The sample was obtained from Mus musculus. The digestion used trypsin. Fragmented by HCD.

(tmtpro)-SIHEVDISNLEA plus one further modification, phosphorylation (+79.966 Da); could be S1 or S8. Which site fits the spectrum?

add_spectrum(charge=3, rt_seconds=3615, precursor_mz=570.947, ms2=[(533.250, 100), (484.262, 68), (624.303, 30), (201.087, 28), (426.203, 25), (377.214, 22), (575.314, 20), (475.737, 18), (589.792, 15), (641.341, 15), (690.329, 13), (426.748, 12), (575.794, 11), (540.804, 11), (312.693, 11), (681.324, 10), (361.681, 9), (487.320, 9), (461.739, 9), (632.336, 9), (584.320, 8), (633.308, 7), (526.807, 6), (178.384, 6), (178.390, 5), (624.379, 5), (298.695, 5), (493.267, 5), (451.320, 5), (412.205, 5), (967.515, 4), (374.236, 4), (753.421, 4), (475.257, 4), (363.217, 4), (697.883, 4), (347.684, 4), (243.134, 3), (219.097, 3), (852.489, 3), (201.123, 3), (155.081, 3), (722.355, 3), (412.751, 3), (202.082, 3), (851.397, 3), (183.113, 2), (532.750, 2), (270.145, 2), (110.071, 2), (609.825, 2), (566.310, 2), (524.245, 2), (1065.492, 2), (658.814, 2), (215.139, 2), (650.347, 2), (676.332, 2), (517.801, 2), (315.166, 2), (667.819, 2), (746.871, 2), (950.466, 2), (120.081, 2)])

There is a fit between b4^2 at 426.203, b5^2 at 475.737 and b7^2 at 589.792 and S1, and none between b4^2 at 426.203, b5^2 at 475.737 and b7^2 at 589.792 and S8. The site is S1: (tmtpro)-S(ph)IHEVDISNLEA.

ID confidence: 0.99
Interpreted peaks: 110.071 -> imm H | 183.113 -> internal IS-H2O | 201.087 -> y2-H2O | 201.123 -> internal IS | 202.082 -> internal SN | 215.139 -> internal LE-CO | 219.097 -> y2 | 243.134 -> internal LE | 312.693 -> b3-H3PO4^2 | 315.166 -> internal ISN | 361.681 -> b3^2 | 377.214 -> b4-H3PO4^2 | 426.203 -> b4^2 | 426.748 -> b5-H3PO4^2 | 475.737 -> b5^2 | 484.262 -> b6-H3PO4^2 | 487.320 -> b2-H3PO4 | 524.245 -> b6-H2O^2 | 540.804 -> b7-H3PO4^2 | 584.320 -> b8-H3PO4^2 | 589.792 -> b7^2 | 624.303 -> b8-H2O^2 | 624.379 -> b3-H3PO4 | 633.308 -> b8^2 | 641.341 -> b9-H3PO4^2 | 681.324 -> b9-H2O^2 | 690.329 -> b9^2 | 697.883 -> b10-H3PO4^2 | 722.355 -> b3 | 746.871 -> b10^2 | 753.421 -> b4-H3PO4 | 851.397 -> b4 | 852.489 -> b5-H3PO4 | 950.466 -> b5 | 967.515 -> b6-H3PO4 | 1065.492 -> b6